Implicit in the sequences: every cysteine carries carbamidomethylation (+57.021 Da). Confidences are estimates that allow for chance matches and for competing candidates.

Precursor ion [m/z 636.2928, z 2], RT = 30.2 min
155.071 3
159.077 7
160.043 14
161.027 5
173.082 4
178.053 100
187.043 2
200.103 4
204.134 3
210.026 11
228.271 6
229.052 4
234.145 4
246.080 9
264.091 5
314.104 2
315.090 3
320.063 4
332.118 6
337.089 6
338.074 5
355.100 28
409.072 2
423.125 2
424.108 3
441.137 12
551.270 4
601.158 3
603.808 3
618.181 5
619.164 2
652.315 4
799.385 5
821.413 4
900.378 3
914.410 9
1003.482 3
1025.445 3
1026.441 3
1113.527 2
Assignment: ASAQDFTTSESK, fairly high
PTMs: none
Chemical formula: C52H82N14O23
Mass error: +2.6 ppm
Intensity explained: 13%
Cleavages seen: 6 of 11
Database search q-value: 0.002
Neutral mass: 1270.571 Da
Order taken from the database: A1-S2, A3-Q4, T8-E10, S11-K12
Fragment ions:
| m/z | ion |
|---|---|
| 159.077 | b2 |
| 234.145 | y2 |
| 551.270 | y5 |
| 652.315 | y6 |
| 799.385 | y7 |
| 914.410 | y8 |
| 1025.445 | y9-NH3 |
| 1026.441 | y9-NH3 isotope |

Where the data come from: Organism of origin: Temnothorax nylanderi. Digestion protease: trypsin. Fragment spectra were generated by HCD and measured on Q Exactive HF.